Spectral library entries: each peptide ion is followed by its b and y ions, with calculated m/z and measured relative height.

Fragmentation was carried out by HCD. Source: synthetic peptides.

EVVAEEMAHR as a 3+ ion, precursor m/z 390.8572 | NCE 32
156.593 60 [y2^2]
175.119 759 [y1]
192.111 30 [y3^2]
229.118 90 [b2]
257.631 90 [y4^2]
312.178 330 [y2]
322.153 60 [y5^2]
383.215 649 [y3]
386.674 140 [y6^2]
422.193 300 [y7^2]
514.255 739 [y4]
643.298 999 [y5]
772.341 440 [y6]
843.378 330 [y7]

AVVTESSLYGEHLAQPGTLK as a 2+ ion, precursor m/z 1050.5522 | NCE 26
171.113 120 [b2]
260.197 80 [y2]
270.181 120 [b3]
371.229 80 [b4]
418.266 40 [y4]
515.319 999 [y5]
587.304 40 [b6]
643.377 120 [y6]
714.414 160 [y7]
757.404 40 [y14^2]
800.920 120 [y15^2]
827.499 120 [y8]
915.965 240 [y17^2]
964.557 200 [y9]
965.499 200 [y18^2]
1093.600 80 [y10]
1150.621 440 [y11]
1273.606 80 [b12]
1313.685 360 [y12]
1386.690 80 [b13]
1426.769 120 [y13]
1457.727 120 [b14]
1513.801 120 [y14]
1585.786 440 [b15]
1600.833 160 [y15]
1729.875 80 [y16]
1830.923 40 [y17]

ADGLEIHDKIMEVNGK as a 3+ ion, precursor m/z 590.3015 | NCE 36
147.113 999 [y1]
187.071 784 [b2]
204.134 799 [y2]
244.093 553 [b3]
318.177 676 [y3]
339.168 123 [y6^2]
417.246 384 [y4]
546.288 476 [y5]
585.800 738 [y10^2]
642.342 461 [y11^2]
677.329 692 [y6]
706.864 123 [y12^2]
790.413 277 [y7]
791.917 277 [y14^2]
849.430 154 [y15^2]
918.508 154 [y8]
1033.535 476 [y9]
1170.594 277 [y10]

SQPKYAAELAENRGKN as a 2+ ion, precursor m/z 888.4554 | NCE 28
216.098 87 [b2]
604.309 87 [b5]
780.910 999 [y14^2]
788.401 87 [y7]
822.429 174 [b15^2]
901.485 87 [y8]
1030.528 87 [y9]
1101.565 87 [y10]
1172.602 130 [y11]
1335.665 130 [y12]
1560.813 43 [y14]

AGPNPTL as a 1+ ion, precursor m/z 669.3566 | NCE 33
226.119 50 [b3]
233.150 90 [y2]
330.202 999 [y3]
340.162 210 [b4]
437.214 70 [b5]
444.245 50 [y4]
538.262 80 [b6]
541.298 190 [y5]
598.320 40 [y6]

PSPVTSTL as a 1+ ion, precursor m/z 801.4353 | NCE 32
185.092 360 [b2]
233.150 210 [y2]
282.145 200 [b3]
381.213 679 [b4]
421.229 190 [y4]
482.261 330 [b5]
569.293 120 [b6]
617.350 999 [y6]
704.383 100 [y7]

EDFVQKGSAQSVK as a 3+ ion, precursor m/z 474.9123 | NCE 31
147.113 449 [y1]
245.077 204 [b2]
246.181 143 [y2]
333.213 204 [y3]
392.145 82 [b3]
402.732 550 [y8^2]
446.214 61 [b8^2]
461.272 224 [y4]
466.762 489 [y9^2]
516.296 897 [y10^2]
532.309 285 [y5]
589.830 591 [y11^2]
619.341 245 [y6]
647.344 285 [y12^2]
676.362 999 [y7]
804.457 387 [y8]
932.516 82 [y9]

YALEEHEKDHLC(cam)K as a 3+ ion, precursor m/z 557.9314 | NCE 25
235.108 170 [b2]
307.143 20 [y2]
348.192 10 [b3]
533.759 30 [y8^2]
557.286 40 [y4]
558.254 999 [b9^2]
598.280 40 [y9^2]
662.801 100 [y10^2]
719.343 490 [y11^2]
754.862 220 [y12^2]

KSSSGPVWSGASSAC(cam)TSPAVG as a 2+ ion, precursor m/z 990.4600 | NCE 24
175.108 40 [y2]
216.134 10 [b2]
246.145 20 [y3]
303.166 20 [b3]
343.198 999 [y4]
390.198 40 [b4]
430.230 280 [y5]
447.220 30 [b5]
531.277 30 [y6]
643.341 260 [b7]
691.308 50 [y7]
725.325 40 [b15^2]
762.345 30 [y8]
775.849 50 [b16^2]
819.365 250 [b17^2]
829.420 220 [b8]
849.377 30 [y9]
867.891 90 [b18^2]
903.410 639 [b19^2]
916.452 120 [b9]
936.409 40 [y10]
952.944 709 [b20^2]
973.474 40 [b10]
1044.511 110 [b11]
1064.468 30 [y12]
1131.543 70 [b12]
1151.500 70 [y13]
1218.575 40 [b13]
1289.612 80 [b14]
1337.579 50 [y14]
1449.643 40 [b15]
1550.690 40 [b16]
1637.722 70 [b17]

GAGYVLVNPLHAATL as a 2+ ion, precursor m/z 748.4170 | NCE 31
129.066 70 [b2]
132.102 100 [y1]
186.087 270 [b3]
233.150 490 [y2]
349.151 809 [b4]
448.219 669 [b5]
512.283 669 [y5]
561.303 589 [b6]
625.367 50 [y6]
660.372 150 [b7]
722.420 939 [y7]
774.414 60 [b8]
836.462 829 [y8]
935.531 699 [y9]
1048.615 999 [y10]
1121.610 50 [b11]
1147.683 529 [y11]
1192.647 70 [b12]
1263.684 200 [b13]
1310.747 20 [y12]
1364.732 20 [b14]
1367.768 30 [y13]

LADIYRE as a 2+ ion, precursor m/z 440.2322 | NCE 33
185.128 180 [b2]
300.155 120 [b3]
304.162 40 [y2]
467.225 250 [y3]
580.309 460 [y4]
695.336 999 [y5]
766.373 739 [y6]

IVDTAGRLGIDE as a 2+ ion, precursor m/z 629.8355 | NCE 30
148.060 100 [y1]
213.160 320 [b2]
263.087 170 [y2]
328.187 120 [b3]
429.234 30 [b4]
466.246 20 [y9^2]
500.271 10 [b5]
546.277 20 [y5]
702.378 30 [y6]
713.394 40 [b7]
759.400 270 [y7]
826.478 30 [b8]
830.437 210 [y8]
883.500 60 [b9]
931.484 240 [y9]
996.584 80 [b10]
1046.511 999 [y10]
1111.611 20 [b11]
1145.580 130 [y11]

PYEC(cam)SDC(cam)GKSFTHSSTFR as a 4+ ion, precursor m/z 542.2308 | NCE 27
175.119 30 [y1]
261.123 210 [b2]
367.683 170 [y6^2]
390.166 90 [b3]
418.206 40 [y7^2]
423.235 40 [y3]
472.223 360 [y12^3]
510.267 230 [y4]
523.875 190 [b13^3]
535.257 180 [y9^2]
539.576 90 [y14^3]
550.197 30 [b4]
552.885 130 [b14^3]
592.919 410 [y15^3]
597.299 569 [y5]
599.304 40 [y10^2]
627.815 150 [y11^2]
635.933 849 [y16^3]
690.288 999 [y17^3]
716.779 20 [b12^2]
734.358 80 [y6]
752.256 150 [b6]
765.344 120 [y13^2]
808.860 240 [y14^2]
888.875 260 [y15^2]
953.396 20 [y16^2]
1069.506 30 [y9]